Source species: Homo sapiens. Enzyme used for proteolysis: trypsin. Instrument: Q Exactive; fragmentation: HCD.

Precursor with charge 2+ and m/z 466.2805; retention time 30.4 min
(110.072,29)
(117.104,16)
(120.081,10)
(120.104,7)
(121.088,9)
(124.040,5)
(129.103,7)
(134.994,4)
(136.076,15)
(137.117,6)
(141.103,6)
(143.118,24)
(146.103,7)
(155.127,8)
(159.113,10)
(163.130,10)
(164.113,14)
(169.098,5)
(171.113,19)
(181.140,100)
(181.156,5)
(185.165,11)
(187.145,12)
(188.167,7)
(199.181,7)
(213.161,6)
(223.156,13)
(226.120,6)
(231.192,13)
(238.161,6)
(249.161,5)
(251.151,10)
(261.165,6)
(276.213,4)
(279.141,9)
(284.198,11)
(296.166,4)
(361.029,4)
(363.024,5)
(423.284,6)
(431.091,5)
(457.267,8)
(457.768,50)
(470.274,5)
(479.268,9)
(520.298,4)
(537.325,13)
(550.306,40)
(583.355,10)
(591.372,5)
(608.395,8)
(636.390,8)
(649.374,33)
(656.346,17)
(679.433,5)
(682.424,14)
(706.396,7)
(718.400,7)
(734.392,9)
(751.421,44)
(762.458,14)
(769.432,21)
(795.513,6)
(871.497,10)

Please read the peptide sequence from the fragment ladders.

The precursor at m/z 466.2805 with charge 2+ has a neutral mass of 930.546 Da.

The y-ion series, read from the C-terminus, with a start of 19.018 (water plus a proton):
y1 181.140: +162.122 = R(+6.02)
y2 296.166: +115.026 = D
y? 656.346: +360.180 = a gap, not read here
y? 769.432: +113.086 = L/I
Step from the last y ion to MH+: 162.12 = R(+6.02)

b ions read from the N-terminal end; the starting point is a proton (1.007):
b? 276.213: +275.206 = a gap, not read here
b? 423.284: +147.071 = F
b? 537.325: +114.041 = N
b? 636.390: +99.065 = V
b? 751.421: +115.031 = D
Step from the final b ion to the whole peptide (MH+ - H2O): 162.12 = R(+6.02)

Calculated mass 930.544 Da; matched peptide R(+6)LFNVDR(+6). The mass differences alone cannot distinguish L from I.

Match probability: 0.99
Explained peaks:
| m/z | ion |
|---|---|
| 120.081 | imm F |
| 163.130 | y1-H2O |
| 164.113 | y1-NH3 |
| 181.140 | y1 |
| 276.213 | b2 |
| 279.141 | y2-NH3 |
| 296.166 | y2 |
| 423.284 | b3 |
| 457.768 | p-NH3^2 |
| 520.298 | b4-NH3 |
| 537.325 | b4 |
| 608.395 | a5 |
| 636.390 | b5 |
| 656.346 | y5 |
| 734.392 | b6-NH3 |
| 751.421 | b6 |
| 769.432 | y6 |